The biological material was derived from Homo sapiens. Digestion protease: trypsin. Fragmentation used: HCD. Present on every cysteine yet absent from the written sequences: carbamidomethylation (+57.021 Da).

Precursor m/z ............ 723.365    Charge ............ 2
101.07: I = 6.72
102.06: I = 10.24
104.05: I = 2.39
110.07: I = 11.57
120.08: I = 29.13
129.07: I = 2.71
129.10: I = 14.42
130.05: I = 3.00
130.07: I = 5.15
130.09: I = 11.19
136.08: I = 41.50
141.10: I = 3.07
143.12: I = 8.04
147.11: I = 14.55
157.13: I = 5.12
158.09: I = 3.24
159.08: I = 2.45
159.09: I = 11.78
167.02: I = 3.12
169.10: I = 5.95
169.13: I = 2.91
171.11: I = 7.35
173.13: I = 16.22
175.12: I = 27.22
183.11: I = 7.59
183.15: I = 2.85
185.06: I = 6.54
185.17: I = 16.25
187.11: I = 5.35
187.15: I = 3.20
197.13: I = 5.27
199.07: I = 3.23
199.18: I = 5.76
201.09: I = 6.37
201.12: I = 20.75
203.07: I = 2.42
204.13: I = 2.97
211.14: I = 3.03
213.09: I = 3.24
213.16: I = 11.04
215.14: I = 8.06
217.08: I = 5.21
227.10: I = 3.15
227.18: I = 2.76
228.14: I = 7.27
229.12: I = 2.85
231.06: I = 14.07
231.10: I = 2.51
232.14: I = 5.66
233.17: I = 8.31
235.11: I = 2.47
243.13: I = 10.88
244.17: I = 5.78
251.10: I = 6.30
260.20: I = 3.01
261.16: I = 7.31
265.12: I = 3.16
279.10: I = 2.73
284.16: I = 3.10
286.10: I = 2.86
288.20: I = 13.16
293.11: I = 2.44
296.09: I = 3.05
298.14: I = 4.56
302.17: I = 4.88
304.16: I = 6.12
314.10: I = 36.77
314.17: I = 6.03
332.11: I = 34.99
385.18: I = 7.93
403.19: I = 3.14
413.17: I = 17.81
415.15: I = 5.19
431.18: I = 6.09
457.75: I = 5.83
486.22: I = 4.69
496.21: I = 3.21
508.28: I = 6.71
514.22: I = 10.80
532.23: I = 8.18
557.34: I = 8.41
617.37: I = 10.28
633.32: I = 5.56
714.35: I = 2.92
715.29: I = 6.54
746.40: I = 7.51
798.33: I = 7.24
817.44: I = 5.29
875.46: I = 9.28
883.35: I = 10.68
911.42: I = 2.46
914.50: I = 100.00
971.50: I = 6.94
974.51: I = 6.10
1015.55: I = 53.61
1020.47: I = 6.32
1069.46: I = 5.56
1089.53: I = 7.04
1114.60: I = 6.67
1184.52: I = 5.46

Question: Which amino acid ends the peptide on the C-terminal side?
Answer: That is arginine (R).

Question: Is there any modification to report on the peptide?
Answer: Yes, it is modified: deamidation on N1.

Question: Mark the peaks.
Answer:
mz,ion
175.12,y1
288.20,y2
617.37,y5
746.40,y6
817.44,y7
914.50,y8
457.75,y8²⁺
1015.55,y9
508.28,y9²⁺
1114.60,y10
231.06,b2
332.11,b3
431.18,b4
532.23,b5
158.09,y1-NH3
314.10,b3-H2O
413.17,b4-H2O
514.22,b5-H2O
203.07,a2
403.19,a4
714.35,prec-H2O²⁺
141.10,internal PA-CO
169.10,internal PA
173.13,internal TV-CO
183.11,internal TV-H2O
199.07,internal DT-H2O
201.09,internal AE
201.12,internal TV
215.14,internal EL-CO
217.08,internal DT
243.13,internal EL
284.16,internal TVT-H2O
298.14,internal PAE
302.17,internal TVT
314.17,internal AEL
102.06,imm(E)

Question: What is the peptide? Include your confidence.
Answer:
#1 N[Deamidated]DTVTPAELSELR - 99%